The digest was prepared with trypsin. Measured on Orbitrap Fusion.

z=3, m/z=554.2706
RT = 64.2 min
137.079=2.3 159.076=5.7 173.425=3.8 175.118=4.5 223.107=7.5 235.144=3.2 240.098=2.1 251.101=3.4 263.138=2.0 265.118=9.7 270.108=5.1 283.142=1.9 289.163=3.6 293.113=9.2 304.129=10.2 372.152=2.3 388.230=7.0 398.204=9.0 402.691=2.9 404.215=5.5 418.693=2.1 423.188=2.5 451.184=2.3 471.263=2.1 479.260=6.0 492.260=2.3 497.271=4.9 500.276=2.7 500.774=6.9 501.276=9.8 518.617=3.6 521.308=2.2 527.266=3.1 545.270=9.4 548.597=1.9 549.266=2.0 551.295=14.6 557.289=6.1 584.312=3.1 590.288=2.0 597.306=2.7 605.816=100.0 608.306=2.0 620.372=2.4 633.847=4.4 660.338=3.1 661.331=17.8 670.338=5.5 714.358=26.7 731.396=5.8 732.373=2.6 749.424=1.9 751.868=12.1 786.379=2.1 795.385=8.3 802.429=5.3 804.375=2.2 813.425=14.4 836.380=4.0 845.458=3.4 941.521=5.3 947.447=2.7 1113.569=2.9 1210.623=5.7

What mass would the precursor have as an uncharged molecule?
Neutral mass: 1659.790 Da; formula: (m/z − 1.00728) × 3.

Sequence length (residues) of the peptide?
It has 14 residues.

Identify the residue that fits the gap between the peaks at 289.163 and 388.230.
It works out to 99.067, which fits valine (V) (residue mass 99.068).

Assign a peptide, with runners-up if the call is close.
ASYEPGDKVYYVNR - 99%

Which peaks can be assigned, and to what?
ion	m/z
b2	159.076
y1	175.118
internal SY-CO	223.107
internal VY-CO	235.144
internal SY	251.101
internal VY	263.138
internal YE-CO	265.118
internal PGD	270.108
y2	289.163
internal YE	293.113
b3-H2O	304.129
y3	388.230
internal PGDK	398.204
a4	423.188
b4	451.184
y7^2	471.263
internal PGDKV	497.271
p-NH3^3	548.597
y4	551.295
y9^2	557.289
y10-NH3^2	597.306
y10^2	605.816
internal PGDKVY	660.338
y11-H2O^2	661.331
y11^2	670.338
y5	714.358
y12^2	751.868
y13-H2O^2	786.379
y13^2	795.385
y6	813.425
y7	941.521
b9	947.447
y9	1113.569
y10	1210.623